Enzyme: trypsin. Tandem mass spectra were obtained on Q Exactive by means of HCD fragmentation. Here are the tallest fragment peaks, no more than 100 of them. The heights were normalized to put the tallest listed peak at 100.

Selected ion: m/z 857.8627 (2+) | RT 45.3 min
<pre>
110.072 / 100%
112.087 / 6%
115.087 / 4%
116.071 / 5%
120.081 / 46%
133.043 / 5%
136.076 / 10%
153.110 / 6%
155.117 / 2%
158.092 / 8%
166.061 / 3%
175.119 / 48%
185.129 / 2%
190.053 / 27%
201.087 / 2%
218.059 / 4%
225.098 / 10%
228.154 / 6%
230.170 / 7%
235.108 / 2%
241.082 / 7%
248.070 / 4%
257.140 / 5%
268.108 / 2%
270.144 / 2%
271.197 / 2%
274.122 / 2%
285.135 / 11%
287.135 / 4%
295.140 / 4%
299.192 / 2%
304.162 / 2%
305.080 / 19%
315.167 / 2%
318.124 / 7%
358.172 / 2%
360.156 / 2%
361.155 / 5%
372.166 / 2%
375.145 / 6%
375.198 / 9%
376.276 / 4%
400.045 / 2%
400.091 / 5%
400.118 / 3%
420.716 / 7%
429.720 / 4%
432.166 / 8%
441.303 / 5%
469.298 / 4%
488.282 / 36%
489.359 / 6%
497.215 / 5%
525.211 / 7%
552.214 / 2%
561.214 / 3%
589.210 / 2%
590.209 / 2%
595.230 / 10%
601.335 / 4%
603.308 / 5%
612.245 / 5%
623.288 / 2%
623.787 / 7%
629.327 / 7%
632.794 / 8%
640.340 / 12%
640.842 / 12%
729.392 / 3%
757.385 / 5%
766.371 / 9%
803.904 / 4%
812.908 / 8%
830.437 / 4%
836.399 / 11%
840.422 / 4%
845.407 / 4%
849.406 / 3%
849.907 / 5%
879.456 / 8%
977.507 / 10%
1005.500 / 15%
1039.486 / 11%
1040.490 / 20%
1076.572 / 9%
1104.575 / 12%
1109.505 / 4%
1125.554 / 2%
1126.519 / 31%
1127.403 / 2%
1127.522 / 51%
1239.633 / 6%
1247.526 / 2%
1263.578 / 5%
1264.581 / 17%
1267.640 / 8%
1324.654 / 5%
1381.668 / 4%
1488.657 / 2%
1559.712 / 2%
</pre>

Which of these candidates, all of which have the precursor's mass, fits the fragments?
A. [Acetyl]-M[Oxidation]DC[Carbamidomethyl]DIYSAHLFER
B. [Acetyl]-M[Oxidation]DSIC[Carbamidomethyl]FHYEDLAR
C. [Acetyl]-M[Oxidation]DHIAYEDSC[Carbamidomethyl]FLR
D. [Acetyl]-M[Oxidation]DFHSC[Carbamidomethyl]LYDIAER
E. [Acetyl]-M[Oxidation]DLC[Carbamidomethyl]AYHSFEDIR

The answer is D. Matched b and y ions: 4 for A, 5 for B, 3 for C, 13 for D and 4 for E.

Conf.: very high
Matched peaks: 110.072: imm. H | 112.087: imm. R-NH3 | 120.081: imm. F | 133.043: imm. C(cam) | 136.076: imm. Y | 158.092: y1-NH3 | 175.119: y1 | 185.129: internal IA | 190.053: b1 | 201.087: internal AE | 225.098: internal HS | 241.082: b2-CH4SO | 248.070: internal SC[Carbamidomethyl] | 257.140: internal FH-CO | 274.122: internal C[Carbamidomethyl]L | 285.135: internal FH | 287.135: y2-NH3 | 304.162: y2 | 305.080: b2 | 358.172: y3-NH3 | 361.155: internal SC[Carbamidomethyl]L | 372.166: internal FHS | 375.198: y3 | 488.282: y4 | 525.211: b4-CH4SO | 552.214: internal C[Carbamidomethyl]LYD | 561.214: a4 | 589.210: b4 | 603.308: y5 | 612.245: b5-CH4SO | 623.288: y10-H2O++ | 766.371: y6 | 879.456: y7 | 1039.486: y8 | 1126.519: y9 | 1263.578: y10